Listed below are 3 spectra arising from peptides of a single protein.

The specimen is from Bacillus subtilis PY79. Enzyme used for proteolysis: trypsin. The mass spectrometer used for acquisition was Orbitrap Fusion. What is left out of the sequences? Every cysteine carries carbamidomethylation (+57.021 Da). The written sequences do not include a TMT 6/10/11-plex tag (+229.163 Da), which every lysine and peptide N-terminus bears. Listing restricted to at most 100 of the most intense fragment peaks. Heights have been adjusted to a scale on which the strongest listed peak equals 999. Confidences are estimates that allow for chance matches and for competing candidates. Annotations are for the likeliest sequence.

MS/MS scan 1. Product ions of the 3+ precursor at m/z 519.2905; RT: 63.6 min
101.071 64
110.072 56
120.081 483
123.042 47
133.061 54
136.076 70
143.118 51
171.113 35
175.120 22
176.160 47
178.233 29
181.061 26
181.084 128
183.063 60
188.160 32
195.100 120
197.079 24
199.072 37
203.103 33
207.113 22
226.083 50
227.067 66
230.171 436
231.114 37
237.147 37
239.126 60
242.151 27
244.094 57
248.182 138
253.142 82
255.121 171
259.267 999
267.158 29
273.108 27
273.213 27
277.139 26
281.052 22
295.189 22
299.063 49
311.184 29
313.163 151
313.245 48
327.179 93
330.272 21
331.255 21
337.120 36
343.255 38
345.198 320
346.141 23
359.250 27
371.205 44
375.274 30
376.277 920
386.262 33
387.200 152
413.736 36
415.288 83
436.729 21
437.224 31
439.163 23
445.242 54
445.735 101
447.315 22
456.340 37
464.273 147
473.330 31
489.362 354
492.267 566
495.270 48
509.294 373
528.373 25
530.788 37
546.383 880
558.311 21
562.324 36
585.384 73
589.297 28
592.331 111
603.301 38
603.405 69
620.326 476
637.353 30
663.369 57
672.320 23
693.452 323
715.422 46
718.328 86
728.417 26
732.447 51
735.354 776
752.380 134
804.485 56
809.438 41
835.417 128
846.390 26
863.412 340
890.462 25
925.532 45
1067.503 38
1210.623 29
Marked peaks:
376.28	y1+
489.36	y2+
546.38	y3+
693.45	y4+
345.20	b1+
492.27	b2+
620.33	b3+
735.35	b4+
863.41	b5+
1067.50	b7+
359.25	y1-NH3+
528.37	y3-H2O+
804.49	y5-NH3+
603.30	b3-NH3+
718.33	b4-NH3+
846.39	b5-NH3+
464.27	a2+
592.33	a3+
835.42	a5+
143.12	internal GL-CO
171.11	internal GL
244.09	internal QD
101.07	imm(Q)
120.08	imm(F)
230.17	tag ion
Call: N(deam)FQDQFGLK, confident

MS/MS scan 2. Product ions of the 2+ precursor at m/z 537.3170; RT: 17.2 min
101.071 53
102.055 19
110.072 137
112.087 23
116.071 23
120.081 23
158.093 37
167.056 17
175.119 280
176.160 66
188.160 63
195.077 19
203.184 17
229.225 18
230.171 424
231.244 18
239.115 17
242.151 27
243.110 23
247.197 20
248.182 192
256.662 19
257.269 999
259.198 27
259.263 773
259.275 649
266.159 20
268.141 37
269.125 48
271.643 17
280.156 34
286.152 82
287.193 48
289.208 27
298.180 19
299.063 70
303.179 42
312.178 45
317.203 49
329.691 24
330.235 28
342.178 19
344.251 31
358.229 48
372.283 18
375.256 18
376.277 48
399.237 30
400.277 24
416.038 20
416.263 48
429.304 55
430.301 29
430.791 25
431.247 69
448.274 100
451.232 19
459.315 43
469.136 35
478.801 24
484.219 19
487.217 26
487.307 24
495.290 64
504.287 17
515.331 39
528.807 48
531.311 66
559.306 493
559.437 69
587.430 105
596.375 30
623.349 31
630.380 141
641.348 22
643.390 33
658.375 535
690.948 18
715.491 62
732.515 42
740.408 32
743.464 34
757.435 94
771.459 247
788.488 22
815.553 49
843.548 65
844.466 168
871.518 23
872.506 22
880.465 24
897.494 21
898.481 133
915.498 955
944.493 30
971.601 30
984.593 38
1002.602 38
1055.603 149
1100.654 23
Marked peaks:
175.12	y1+
303.18	y2+
416.26	y3+
515.33	y4+
643.39	y5+
757.44	y6+
317.20	b1+
431.25	b2+
559.31	b3+
658.38	b4+
771.46	b5+
158.09	y1-NH3+
286.15	y2-NH3+
399.24	y3-NH3+
740.41	y6-NH3+
641.35	b4-NH3+
289.21	a1+
531.31	a3+
630.38	a4+
743.46	a5+
528.81	precursor-NH3++
342.18	internal NQV
101.07	imm(Q)
112.09	imm(R-NH3)
230.17	tag ion
Call: SNQVIQR, confident

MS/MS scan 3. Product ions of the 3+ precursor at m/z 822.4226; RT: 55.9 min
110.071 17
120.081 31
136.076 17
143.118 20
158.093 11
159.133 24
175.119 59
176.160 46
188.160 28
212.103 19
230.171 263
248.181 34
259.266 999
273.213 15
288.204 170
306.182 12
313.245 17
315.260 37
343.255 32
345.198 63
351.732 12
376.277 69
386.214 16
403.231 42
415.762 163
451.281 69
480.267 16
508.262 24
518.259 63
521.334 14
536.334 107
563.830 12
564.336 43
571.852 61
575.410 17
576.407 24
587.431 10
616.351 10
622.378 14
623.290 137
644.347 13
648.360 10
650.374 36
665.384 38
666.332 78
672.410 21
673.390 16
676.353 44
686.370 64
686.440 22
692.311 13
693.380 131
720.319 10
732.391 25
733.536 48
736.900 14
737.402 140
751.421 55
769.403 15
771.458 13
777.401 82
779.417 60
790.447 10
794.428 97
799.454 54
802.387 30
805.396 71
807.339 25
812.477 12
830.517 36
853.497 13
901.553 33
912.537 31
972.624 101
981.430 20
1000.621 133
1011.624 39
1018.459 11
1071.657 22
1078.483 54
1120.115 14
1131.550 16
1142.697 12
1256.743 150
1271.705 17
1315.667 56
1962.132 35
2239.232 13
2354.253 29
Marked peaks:
175.12	y1+
288.20	y2+
403.23	y3+
518.26	y4+
720.32	y6+
981.43	y9+
1078.48	y10+
587.43	b1+
830.52	b3+
415.76	b3++
901.55	b4+
451.28	b4++
1000.62	b5+
1071.66	b6+
536.33	b6++
1142.70	b7+
571.85	b7++
1256.74	b8+
158.09	y1-NH3+
972.62	a5+
212.10	internal PGG
120.08	imm(F)
230.17	tag ion
Call: KQDAVAANMPGGFSN(deam)N(deam)DIR, confident

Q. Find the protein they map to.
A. Spore cortex-lytic enzyme (sleB, P50739).

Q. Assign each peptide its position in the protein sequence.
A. SNQVIQR (31-37), NFQDQFGLK (75-83), KQDAVAANMPGGFSNNDIR (176-194).

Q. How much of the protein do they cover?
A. 35/305 residues (11%).